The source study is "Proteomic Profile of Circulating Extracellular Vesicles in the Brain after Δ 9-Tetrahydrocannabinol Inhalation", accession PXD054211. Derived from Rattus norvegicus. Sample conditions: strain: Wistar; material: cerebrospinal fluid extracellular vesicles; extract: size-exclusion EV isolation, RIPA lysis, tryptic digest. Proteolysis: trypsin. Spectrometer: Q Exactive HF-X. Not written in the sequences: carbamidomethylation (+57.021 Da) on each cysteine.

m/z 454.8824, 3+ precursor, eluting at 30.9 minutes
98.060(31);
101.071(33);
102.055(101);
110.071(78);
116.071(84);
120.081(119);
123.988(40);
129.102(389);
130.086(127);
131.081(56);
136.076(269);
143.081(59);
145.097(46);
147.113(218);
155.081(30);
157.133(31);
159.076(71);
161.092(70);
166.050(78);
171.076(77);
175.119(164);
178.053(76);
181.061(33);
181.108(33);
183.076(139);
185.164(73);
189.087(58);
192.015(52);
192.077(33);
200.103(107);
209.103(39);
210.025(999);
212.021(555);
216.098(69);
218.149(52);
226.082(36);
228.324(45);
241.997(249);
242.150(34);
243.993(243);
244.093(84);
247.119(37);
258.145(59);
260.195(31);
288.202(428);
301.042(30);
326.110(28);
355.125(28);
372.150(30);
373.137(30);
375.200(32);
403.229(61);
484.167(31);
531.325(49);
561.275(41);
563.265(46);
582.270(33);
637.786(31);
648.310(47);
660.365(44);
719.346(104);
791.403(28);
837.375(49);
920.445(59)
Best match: AQNEEMEKDLR - very strong, 99%
Chemical formula: C54H91N17O22S; Monoisotopic mass: 1361.6245 Da; Cleavages seen: 8 of 10; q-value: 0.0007; Order not fixed by the main ion series: A1-Q2, N3-E4
Ions assigned:
- 101.071: imm. Q
- 102.055: imm. E
- 175.119: y1
- 183.076: b2-NH3
- 200.103: b2
- 288.202: y2
- 403.229: y3
- 531.325: y4
- 582.270: y9++
- 637.786: y10-NH3++
- 660.365: y5
- 791.403: y6
- 920.445: y7